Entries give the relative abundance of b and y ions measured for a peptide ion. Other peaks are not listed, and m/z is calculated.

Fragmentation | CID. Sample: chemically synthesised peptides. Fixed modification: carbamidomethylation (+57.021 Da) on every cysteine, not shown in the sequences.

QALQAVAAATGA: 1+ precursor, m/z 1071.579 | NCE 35
[
picco 313.187 int. 0.02 [b3]
picco 441.246 int. 0.04 [b4]
picco 512.283 int. 0.06 [b5]
picco 560.304 int. 0.02 [y7]
picco 611.351 int. 0.13 [b6]
picco 631.341 int. 0.02 [y8]
picco 682.388 int. 0.15 [b7]
picco 753.425 int. 0.39 [b8]
picco 759.400 int. 0.02 [y9]
picco 824.462 int. 0.74 [b9]
picco 872.484 int. 0.03 [y10]
picco 925.510 int. 1.00 [b10]
picco 982.532 int. 0.47 [b11]
]

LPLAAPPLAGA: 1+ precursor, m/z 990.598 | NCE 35
[
picco 428.250 int. 0.03 [y5]
picco 466.302 int. 0.02 [b5]
picco 525.303 int. 1.00 [y6]
picco 563.355 int. 0.04 [b6]
picco 596.340 int. 0.10 [y7]
picco 667.377 int. 0.02 [y8]
picco 773.492 int. 0.11 [b8]
picco 780.461 int. 0.02 [y9]
picco 844.529 int. 0.60 [b9]
picco 877.514 int. 0.02 [y10]
picco 901.551 int. 0.10 [b10]
]

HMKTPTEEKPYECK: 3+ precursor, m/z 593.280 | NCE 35
[
picco 199.104 int. 0.02 [b3²⁺]
picco 269.107 int. 0.30 [b2]
picco 298.155 int. 0.02 [b5²⁺]
picco 307.143 int. 0.41 [y2]
picco 348.679 int. 0.05 [b6²⁺]
picco 397.202 int. 0.04 [b3]
picco 413.200 int. 0.11 [b7²⁺]
picco 436.186 int. 0.04 [y3]
picco 477.721 int. 0.17 [b8²⁺]
picco 498.249 int. 0.08 [b4]
picco 541.769 int. 0.67 [b9²⁺]
picco 599.249 int. 0.02 [y4]
picco 640.795 int. 0.14 [y10²⁺]
picco 671.827 int. 0.03 [b11²⁺]
picco 691.319 int. 0.20 [y11²⁺]
picco 696.302 int. 1.00 [y5]
picco 736.348 int. 0.69 [b12²⁺]
picco 755.366 int. 0.76 [y12²⁺]
picco 816.363 int. 0.16 [b13²⁺]
picco 820.887 int. 0.53 [y13²⁺]
picco 824.397 int. 0.08 [y6]
picco 825.392 int. 0.33 [b7]
picco 953.440 int. 0.05 [y7]
picco 954.435 int. 0.15 [b8]
picco 1082.530 int. 0.04 [b9]
picco 1280.583 int. 0.03 [y10]
picco 1381.630 int. 0.01 [y11]
]

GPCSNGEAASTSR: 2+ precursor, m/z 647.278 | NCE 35
[
picco 262.151 int. 0.10 [y2]
picco 296.656 int. 0.05 [y6²⁺]
picco 315.112 int. 0.22 [b3]
picco 363.199 int. 0.20 [y3]
picco 389.688 int. 0.10 [y8²⁺]
picco 402.144 int. 0.03 [b4]
picco 446.710 int. 0.04 [y9²⁺]
picco 450.231 int. 0.75 [y4]
picco 490.226 int. 0.03 [y10²⁺]
picco 516.187 int. 0.20 [b5]
picco 521.268 int. 0.48 [y5]
picco 570.241 int. 0.61 [y11²⁺]
picco 573.209 int. 0.20 [b6]
picco 592.305 int. 1.00 [y6]
picco 618.767 int. 0.30 [y12²⁺]
picco 702.251 int. 0.10 [b7]
picco 721.348 int. 0.30 [y7]
picco 773.288 int. 0.09 [b8]
picco 778.369 int. 1.00 [y8]
picco 844.325 int. 0.22 [b9]
picco 892.412 int. 0.48 [y9]
picco 931.357 int. 0.03 [b10]
picco 979.444 int. 0.81 [y10]
picco 1032.405 int. 0.05 [b11]
picco 1119.437 int. 0.01 [b12]
picco 1139.475 int. 0.27 [y11]
]

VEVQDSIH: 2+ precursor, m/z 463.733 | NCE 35
[
picco 156.077 int. 0.03 [y1]
picco 229.118 int. 0.58 [b2]
picco 269.161 int. 0.01 [y2]
picco 300.143 int. 0.01 [y5²⁺]
picco 328.187 int. 0.13 [b3]
picco 349.677 int. 0.18 [y6²⁺]
picco 356.193 int. 0.07 [y3]
picco 414.198 int. 0.05 [y7²⁺]
picco 456.245 int. 0.04 [b4]
picco 471.220 int. 0.10 [y4]
picco 571.272 int. 0.04 [b5]
picco 599.278 int. 0.28 [y5]
picco 698.347 int. 1.00 [y6]
picco 771.388 int. 0.01 [b7]
picco 827.389 int. 0.07 [y7]
]

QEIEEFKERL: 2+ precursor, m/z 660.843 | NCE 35
[
picco 258.108 int. 0.20 [b2]
picco 288.203 int. 0.37 [y2]
picco 346.708 int. 0.05 [y5²⁺]
picco 371.193 int. 0.19 [b3]
picco 411.229 int. 0.13 [y6²⁺]
picco 417.246 int. 0.57 [y3]
picco 475.751 int. 0.28 [y7²⁺]
picco 500.235 int. 0.09 [b4]
picco 517.245 int. 0.02 [b8²⁺]
picco 532.293 int. 0.94 [y8²⁺]
picco 545.341 int. 0.56 [y4]
picco 595.296 int. 0.62 [b9²⁺]
picco 629.278 int. 0.23 [b5]
picco 692.409 int. 1.00 [y5]
picco 776.346 int. 0.06 [b6]
picco 821.452 int. 0.72 [y6]
picco 904.441 int. 0.04 [b7]
picco 950.494 int. 0.75 [y7]
picco 1033.484 int. 0.08 [b8]
picco 1063.578 int. 0.71 [y8]
picco 1192.621 int. 0.02 [y9]
]

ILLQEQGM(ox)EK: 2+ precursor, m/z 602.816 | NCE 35
[
picco 227.175 int. 0.30 [b2]
picco 276.155 int. 0.04 [y2]
picco 340.259 int. 0.11 [b3]
picco 369.160 int. 0.02 [y6²⁺]
picco 423.191 int. 0.07 [y3]
picco 433.190 int. 0.06 [y7²⁺]
picco 468.318 int. 0.14 [b4]
picco 480.212 int. 0.35 [y4]
picco 489.732 int. 1.00 [y8²⁺]
picco 546.274 int. 0.23 [y9²⁺]
picco 597.361 int. 0.03 [b5]
picco 608.271 int. 0.06 [y5]
picco 725.419 int. 0.14 [b6]
picco 737.313 int. 0.56 [y6]
picco 782.441 int. 0.06 [b7]
picco 865.372 int. 0.62 [y7]
picco 929.476 int. 0.05 [b8]
picco 978.456 int. 0.85 [y8]
picco 1058.519 int. 0.08 [b9]
picco 1091.540 int. 0.04 [y9]
]

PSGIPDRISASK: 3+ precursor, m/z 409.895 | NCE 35
[
picco 147.113 int. 0.04 [y1]
picco 185.092 int. 0.11 [b2]
picco 234.145 int. 0.02 [y2]
picco 242.114 int. 0.04 [b3]
picco 331.203 int. 0.24 [y6²⁺]
picco 355.198 int. 0.14 [b4]
picco 362.193 int. 0.02 [b7²⁺]
picco 392.214 int. 0.06 [y4]
picco 418.735 int. 0.01 [b8²⁺]
picco 437.243 int. 0.47 [y8²⁺]
picco 462.251 int. 0.02 [b9²⁺]
picco 493.785 int. 0.05 [y9²⁺]
picco 497.769 int. 0.05 [b10²⁺]
picco 505.298 int. 0.02 [y5]
picco 522.296 int. 1.00 [y10²⁺]
picco 541.285 int. 0.06 [b11²⁺]
picco 565.812 int. 0.97 [y11²⁺]
picco 661.399 int. 0.02 [y6]
picco 873.479 int. 0.06 [y8]
]

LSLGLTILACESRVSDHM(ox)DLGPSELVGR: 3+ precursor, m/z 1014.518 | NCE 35
[
picco 331.209 int. 0.05 [y3]
picco 371.229 int. 0.05 [b4]
picco 379.214 int. 0.02 [y7²⁺]
picco 444.293 int. 0.07 [y4]
picco 464.267 int. 0.02 [y9²⁺]
picco 484.313 int. 0.05 [b5]
picco 573.336 int. 0.02 [y5]
picco 585.361 int. 0.07 [b6]
picco 595.298 int. 0.05 [y11²⁺]
picco 660.367 int. 0.07 [y6]
picco 663.827 int. 0.42 [y12²⁺]
picco 698.445 int. 0.05 [b7]
picco 707.890 int. 0.05 [b13²⁺]
picco 721.341 int. 0.07 [y13²⁺]
picco 757.420 int. 0.30 [y7]
picco 764.857 int. 0.05 [y14²⁺]
picco 800.940 int. 0.12 [b15²⁺]
picco 811.529 int. 0.07 [b8]
picco 814.442 int. 0.58 [y8]
picco 858.453 int. 0.16 [b16²⁺]
picco 882.566 int. 0.09 [b9]
picco 892.441 int. 0.09 [y16²⁺]
picco 926.983 int. 0.42 [b17²⁺]
picco 927.526 int. 0.79 [y9]
picco 935.957 int. 0.12 [y17²⁺]
picco 1000.501 int. 0.35 [b18²⁺]
picco 1042.553 int. 0.23 [y10]
picco 1058.014 int. 0.58 [b19²⁺]
picco 1080.494 int. 0.37 [y19²⁺]
picco 1114.556 int. 0.44 [b20²⁺]
picco 1116.013 int. 0.84 [y20²⁺]
picco 1143.067 int. 0.23 [b21²⁺]
picco 1171.639 int. 0.05 [b11]
picco 1172.555 int. 1.00 [y21²⁺]
picco 1189.588 int. 0.19 [y11]
picco 1191.593 int. 0.09 [b22²⁺]
picco 1229.097 int. 0.53 [y22²⁺]
picco 1235.109 int. 0.07 [b23²⁺]
picco 1258.671 int. 0.02 [b12]
picco 1279.620 int. 0.93 [y23²⁺]
picco 1299.630 int. 0.19 [b24²⁺]
picco 1326.647 int. 0.26 [y12]
picco 1336.163 int. 0.12 [y24²⁺]
picco 1356.173 int. 0.14 [b25²⁺]
picco 1364.673 int. 0.44 [y25²⁺]
picco 1405.707 int. 0.14 [b26²⁺]
picco 1414.772 int. 0.07 [b13]
picco 1421.215 int. 0.09 [y26²⁺]
picco 1434.218 int. 0.09 [b27²⁺]
picco 1441.674 int. 0.02 [y13]
picco 1464.731 int. 0.09 [y27²⁺]
picco 1513.841 int. 0.07 [b14]
picco 1528.706 int. 0.05 [y14]
picco 1600.873 int. 0.05 [b15]
picco 1627.774 int. 0.02 [y15]
picco 1715.900 int. 0.21 [b16]
picco 1783.876 int. 0.02 [y16]
]

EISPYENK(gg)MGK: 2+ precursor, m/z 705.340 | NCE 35
[
picco 204.134 int. 0.01 [y2]
picco 243.134 int. 0.02 [b2]
picco 330.166 int. 0.03 [b3]
picco 335.175 int. 0.04 [y3]
picco 492.234 int. 0.04 [y7²⁺]
picco 540.761 int. 0.96 [y8²⁺]
picco 577.313 int. 0.04 [y4]
picco 584.277 int. 1.00 [y9²⁺]
picco 640.819 int. 0.03 [y10²⁺]
picco 691.356 int. 0.11 [y5]
picco 719.325 int. 0.01 [b6]
picco 820.398 int. 0.10 [y6]
picco 833.368 int. 0.01 [b7]
picco 983.461 int. 0.04 [y7]
picco 1075.505 int. 0.01 [b8]
picco 1080.514 int. 0.28 [y8]
picco 1167.546 int. 0.12 [y9]
picco 1206.546 int. 0.03 [b9]
picco 1263.567 int. 0.01 [b10]
]